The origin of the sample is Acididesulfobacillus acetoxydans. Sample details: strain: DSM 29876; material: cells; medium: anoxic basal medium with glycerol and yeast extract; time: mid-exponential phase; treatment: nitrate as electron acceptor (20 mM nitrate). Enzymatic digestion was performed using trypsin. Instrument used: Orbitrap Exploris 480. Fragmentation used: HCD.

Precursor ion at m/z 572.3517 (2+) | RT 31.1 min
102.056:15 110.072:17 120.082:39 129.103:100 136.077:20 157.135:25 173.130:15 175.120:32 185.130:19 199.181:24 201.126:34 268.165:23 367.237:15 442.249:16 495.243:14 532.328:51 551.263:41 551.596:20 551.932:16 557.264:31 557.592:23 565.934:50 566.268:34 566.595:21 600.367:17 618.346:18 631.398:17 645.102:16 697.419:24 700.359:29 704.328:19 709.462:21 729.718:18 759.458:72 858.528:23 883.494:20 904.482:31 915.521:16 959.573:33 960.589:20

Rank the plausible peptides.
IATVQVPFLR, very strong

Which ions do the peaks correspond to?
ion	m/z
y1+	175.120
y4+	532.328
y5+	631.398
y6+	759.458
y7+	858.528
y8+	959.573
b2+	185.130
b3-H2O+	268.165
b4-H2O+	367.237
a2+	157.135
imm. F	120.082